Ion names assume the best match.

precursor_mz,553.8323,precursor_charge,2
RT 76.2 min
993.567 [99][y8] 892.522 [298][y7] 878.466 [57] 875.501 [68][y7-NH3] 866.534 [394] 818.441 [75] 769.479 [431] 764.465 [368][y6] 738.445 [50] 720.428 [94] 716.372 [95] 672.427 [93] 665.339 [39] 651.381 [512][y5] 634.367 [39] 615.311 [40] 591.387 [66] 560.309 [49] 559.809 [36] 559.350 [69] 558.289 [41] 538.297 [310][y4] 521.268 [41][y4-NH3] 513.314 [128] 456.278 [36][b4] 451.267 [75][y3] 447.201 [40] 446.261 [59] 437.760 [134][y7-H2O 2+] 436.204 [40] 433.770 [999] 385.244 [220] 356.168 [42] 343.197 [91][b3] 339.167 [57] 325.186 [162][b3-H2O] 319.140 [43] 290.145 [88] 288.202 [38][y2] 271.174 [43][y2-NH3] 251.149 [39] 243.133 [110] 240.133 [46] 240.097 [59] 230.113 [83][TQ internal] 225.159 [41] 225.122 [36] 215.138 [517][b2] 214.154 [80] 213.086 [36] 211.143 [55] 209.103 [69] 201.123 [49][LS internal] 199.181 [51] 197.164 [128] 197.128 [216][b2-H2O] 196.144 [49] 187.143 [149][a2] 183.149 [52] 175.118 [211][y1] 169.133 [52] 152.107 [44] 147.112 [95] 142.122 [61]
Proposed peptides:
* LTQILSYLR	high
Mods: none
Molecular formula: C51H87N13O14
Calculated monoisotopic mass: 1105.6495 Da
Mass error: +0.5 ppm
Cleavages seen: 8 of 8
Source protein: Protein Red (IK, Q13123)
Protein's organism: Homo sapiens

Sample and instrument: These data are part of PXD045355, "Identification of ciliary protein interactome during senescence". organism=Homo sapiens. Experimental condition: strain: RPTEC/TERT1; material: renal proximal tubular epithelial cells; genotype: APEX2 only; extract: streptavidin enrichment of biotinylated proteins. The digest was prepared with trypsin. MS/MS acquired on Q Exactive.